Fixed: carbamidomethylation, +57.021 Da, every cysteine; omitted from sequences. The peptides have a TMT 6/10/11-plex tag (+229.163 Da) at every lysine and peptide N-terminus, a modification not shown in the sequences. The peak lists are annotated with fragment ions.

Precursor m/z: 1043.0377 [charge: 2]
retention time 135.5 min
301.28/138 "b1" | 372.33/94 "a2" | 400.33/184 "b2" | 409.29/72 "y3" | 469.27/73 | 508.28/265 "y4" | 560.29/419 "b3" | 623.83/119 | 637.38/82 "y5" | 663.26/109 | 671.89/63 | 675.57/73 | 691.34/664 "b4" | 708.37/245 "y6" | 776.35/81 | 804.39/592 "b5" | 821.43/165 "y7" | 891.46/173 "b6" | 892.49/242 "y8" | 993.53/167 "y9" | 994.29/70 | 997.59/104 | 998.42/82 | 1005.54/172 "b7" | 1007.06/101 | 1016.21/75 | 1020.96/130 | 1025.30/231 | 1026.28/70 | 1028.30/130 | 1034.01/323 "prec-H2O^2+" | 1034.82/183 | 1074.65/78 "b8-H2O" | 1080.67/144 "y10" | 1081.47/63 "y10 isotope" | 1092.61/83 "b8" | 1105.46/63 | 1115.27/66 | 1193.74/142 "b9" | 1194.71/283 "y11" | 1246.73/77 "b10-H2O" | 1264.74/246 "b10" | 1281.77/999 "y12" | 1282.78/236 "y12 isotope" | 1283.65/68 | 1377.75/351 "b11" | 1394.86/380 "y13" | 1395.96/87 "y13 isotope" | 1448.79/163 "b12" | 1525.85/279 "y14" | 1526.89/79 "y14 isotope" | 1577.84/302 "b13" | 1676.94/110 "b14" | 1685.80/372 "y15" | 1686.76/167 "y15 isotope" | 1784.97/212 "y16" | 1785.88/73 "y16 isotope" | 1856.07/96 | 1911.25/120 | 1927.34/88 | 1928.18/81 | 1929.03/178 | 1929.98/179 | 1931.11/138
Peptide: AVCMISNSTAIAEVFSR
Conf.: 0.99
Modified residues: only the fixed ones
Calculated mass: 2084.0597 Da
Matched intensity: 76%
Bond coverage: 14 of 16
Protein: Tubulin alpha chain (PAPYR_3322, A0ABQ8UMB2)
Residues: 374-390
Precursor neutral mass: 2084.061 Da

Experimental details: Organism of origin: Paratrimastix pyriformis. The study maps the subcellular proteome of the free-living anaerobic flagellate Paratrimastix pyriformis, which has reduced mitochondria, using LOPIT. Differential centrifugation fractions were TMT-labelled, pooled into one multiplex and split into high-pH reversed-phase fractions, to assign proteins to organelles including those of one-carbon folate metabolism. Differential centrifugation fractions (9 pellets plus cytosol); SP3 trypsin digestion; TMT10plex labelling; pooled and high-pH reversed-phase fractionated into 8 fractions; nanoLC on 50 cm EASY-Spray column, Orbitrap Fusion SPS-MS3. The sample: material: cells; tmt channels: differential centrifugation subcellular fractions (LOPIT). Proteins were proteolysed with trypsin. The peptide ions were fragmented by CID; the mass spectrometer was Orbitrap Fusion. The fragment scans are low resolution (about ±0.5 m/z).